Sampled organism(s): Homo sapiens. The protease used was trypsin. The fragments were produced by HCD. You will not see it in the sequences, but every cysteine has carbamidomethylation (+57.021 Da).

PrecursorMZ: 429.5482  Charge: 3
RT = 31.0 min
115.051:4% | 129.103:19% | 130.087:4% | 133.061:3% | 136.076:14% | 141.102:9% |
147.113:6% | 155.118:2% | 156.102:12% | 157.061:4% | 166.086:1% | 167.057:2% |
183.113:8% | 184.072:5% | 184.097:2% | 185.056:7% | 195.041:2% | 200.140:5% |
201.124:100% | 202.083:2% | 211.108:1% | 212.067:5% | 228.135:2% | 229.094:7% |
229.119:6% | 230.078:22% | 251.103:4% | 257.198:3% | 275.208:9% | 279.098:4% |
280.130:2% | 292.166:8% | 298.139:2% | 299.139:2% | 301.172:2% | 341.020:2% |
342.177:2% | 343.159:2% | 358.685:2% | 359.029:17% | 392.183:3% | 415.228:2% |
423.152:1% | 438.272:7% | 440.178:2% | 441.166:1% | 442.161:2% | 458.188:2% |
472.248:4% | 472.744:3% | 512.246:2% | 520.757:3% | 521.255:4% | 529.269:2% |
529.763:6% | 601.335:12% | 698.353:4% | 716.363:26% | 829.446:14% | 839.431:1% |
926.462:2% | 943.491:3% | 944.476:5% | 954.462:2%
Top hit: DINN[Deamidated]IDYYKK (0.85) / DIN[Deamidated]NIDYYKK (0.15)
The site of the modification is ambiguous.
Modifications: deamidation on N4
Elemental formula: C58H87N13O20
Calculated mass: 1285.6190 Da
Mass error: +2.9 ppm
Share of listed intensity explained: 73%
Bond coverage: 8 of 9
Protein match: Fibroblast growth factor receptor 2 (FGFR2, P21802)
Protein's organism: Homo sapiens
Residues whose order the peaks leave open: D1-I2
Peaks accounted for for the first candidate:
- y1, 147.113
- y2, 275.208
- y3, 438.272
- y4, 601.335
- y4(2+), 301.172
- y5, 716.363
- y5(2+), 358.685
- y6, 829.446
- y6(2+), 415.228
- y7, 944.476
- y7(2+), 472.744
- y8(2+), 529.763
- b2, 229.119
- b3, 343.159
- b4, 458.188
- y1-18, 129.103
- y1-17, 130.087
- y2-18, 257.198
- y5-18, 698.353
- y7-18, 926.462
- y8-18(2+), 520.757
- y8-17(2+), 521.255
- b2-18, 211.108
- b4-18, 440.178
- b4-17, 441.166
- a2, 201.124
- internal IN-28, 200.140
- internal NN[Deamidated]-28, 202.083
- internal IN, 228.135
- internal NN[Deamidated], 230.078
- internal DY-28, 251.103
- internal DY, 279.098
- internal YK, 292.166
- internal IDY, 392.183
- internal DYY, 442.161
- immonium Y, 136.076